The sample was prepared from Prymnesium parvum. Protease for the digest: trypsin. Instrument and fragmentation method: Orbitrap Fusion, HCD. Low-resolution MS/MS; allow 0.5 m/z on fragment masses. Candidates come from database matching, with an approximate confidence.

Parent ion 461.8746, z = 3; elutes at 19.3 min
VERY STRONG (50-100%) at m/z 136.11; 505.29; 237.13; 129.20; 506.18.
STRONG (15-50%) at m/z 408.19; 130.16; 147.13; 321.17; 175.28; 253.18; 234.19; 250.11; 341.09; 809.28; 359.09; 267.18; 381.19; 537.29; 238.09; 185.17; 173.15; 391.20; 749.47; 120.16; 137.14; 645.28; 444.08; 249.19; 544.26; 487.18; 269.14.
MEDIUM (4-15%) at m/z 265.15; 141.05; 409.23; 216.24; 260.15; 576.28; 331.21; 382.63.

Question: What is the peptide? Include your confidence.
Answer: TYEHNYAPSSSK - near certain, 99%

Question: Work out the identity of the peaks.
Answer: y1-H2O 129.20 | immonium Y 136.11 | y1 147.13 | y2-H2O 216.24 | y2 234.19 | a2 237.13 | y5++ 253.18 | b2 265.15 | y3 321.17 | y4-NH3 391.20 | y4 408.19 | y4 isotope 409.23 | y5 505.29 | y6 576.28 | b5 645.28

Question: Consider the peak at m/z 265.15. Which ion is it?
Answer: What appears at m/z 265.15 is b2, namely the first 2 residues (TY), charge 1+.

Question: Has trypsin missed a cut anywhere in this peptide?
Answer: Missed sites: 0.

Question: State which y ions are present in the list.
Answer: y1, y2, y3, y4, y5 and y6.